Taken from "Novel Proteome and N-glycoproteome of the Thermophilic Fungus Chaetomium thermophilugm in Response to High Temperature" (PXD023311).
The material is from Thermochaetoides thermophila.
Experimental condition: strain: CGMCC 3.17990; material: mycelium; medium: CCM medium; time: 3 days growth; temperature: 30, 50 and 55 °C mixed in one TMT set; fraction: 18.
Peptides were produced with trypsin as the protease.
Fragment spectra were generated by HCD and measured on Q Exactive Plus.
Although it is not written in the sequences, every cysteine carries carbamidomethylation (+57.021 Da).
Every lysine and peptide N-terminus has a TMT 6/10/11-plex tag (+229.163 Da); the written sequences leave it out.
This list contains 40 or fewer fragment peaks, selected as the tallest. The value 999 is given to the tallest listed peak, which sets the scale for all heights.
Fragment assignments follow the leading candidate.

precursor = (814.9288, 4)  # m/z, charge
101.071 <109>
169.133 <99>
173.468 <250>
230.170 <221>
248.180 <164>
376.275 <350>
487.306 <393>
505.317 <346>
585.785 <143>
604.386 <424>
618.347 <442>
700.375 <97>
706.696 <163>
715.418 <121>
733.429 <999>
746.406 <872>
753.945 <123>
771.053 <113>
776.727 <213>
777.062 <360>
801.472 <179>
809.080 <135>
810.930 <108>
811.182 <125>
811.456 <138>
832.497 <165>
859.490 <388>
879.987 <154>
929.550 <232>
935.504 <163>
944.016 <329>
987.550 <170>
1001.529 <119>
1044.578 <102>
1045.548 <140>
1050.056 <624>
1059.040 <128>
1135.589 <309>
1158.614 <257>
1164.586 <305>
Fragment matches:
* 376.275 = y1
* 505.317 = y2
* 604.386 = y3
* 733.429 = y4
* 832.497 = y5
* 929.550 = y6
* 753.945 = y11++
* 811.456 = y12++
* 879.987 = y13++
* 944.016 = y14++
* 1001.529 = y15++
* 1050.056 = y16++
* 700.375 = y16+++
* 1135.589 = y18++
* 487.306 = b3
* 618.347 = b4
* 746.406 = b5
* 859.490 = b6
* 987.550 = b7
* 1044.578 = b8
* 1158.614 = b9
* 1059.040 = b17++
* 1164.586 = b19++
* 776.727 = b19+++
* 809.080 = b20+++
* 715.418 = y4-H2O
* 935.504 = y14-NH3++
* 101.071 = imm Q
* 230.170 = tag ion
* 777.062 = b19+++ iso1
Leading candidate: SGLMQLQGNPDQHDRPLPNPVEVEK
Estimated confidence: secure, 99%
Next best: n/a
PTMs: only the fixed ones | Calculated mass: 3255.7076 Da | Mass error: -6.6 ppm | Bond coverage: 19 of 24 | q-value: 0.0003 | Protein match: uS12 prolyl 3,4-dihydroxylase (CTHT_0003110, G0RZI8) | Residues: 287-311 | Organism: Chaetomium thermophilum | Order not fixed by the main ion series: S1-L3, R15-L17, P18-N19